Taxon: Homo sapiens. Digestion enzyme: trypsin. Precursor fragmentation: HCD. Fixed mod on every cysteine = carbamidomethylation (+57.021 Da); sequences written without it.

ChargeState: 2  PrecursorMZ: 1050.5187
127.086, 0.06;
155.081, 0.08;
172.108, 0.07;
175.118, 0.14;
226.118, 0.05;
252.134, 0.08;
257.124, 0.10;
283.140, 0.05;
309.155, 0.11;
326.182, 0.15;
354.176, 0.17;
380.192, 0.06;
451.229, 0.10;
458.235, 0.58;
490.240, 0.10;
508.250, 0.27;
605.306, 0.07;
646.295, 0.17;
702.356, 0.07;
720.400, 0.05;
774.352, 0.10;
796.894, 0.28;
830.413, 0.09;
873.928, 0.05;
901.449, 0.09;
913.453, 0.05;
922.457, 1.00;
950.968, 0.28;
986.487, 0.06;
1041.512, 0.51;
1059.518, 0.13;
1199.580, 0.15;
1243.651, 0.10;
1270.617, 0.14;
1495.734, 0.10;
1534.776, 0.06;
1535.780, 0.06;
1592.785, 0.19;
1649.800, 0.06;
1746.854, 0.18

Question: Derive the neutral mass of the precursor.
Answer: 2099.023 Da [(m/z − 1.00728) × 2].

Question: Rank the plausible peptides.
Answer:
1) GAAGPPGPPGAAGTPGLQGMPGER (high)

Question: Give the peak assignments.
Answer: y1 at 175.118, y4 at 458.235, y6 at 646.295, y7 at 774.352, y10 at 1041.512, y12 at 1199.580, y13 at 1270.617, y16 at 1495.734, y17 at 1592.785, y17²⁺ at 796.894, y18 at 1649.800, y19 at 1746.854, y19²⁺ at 873.928, y20²⁺ at 922.457, y21²⁺ at 950.968, y22²⁺ at 986.487, b4 at 257.124, b5 at 354.176, b6 at 451.229, b7 at 508.250, b8 at 605.306, b9 at 702.356, b11 at 830.413, b12 at 901.449, b14 at 1059.518, y20-H2O²⁺ at 913.453, b7-H2O at 490.240, a3 at 172.108, a5 at 326.182, internal GP-CO at 127.086, internal GP at 155.081, internal AGP at 226.118, internal GPP at 252.134, internal GPPG at 309.155

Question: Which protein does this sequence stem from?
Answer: Collagen alpha-1(III) chain (COL3A1, P02461), residues 708 to 731.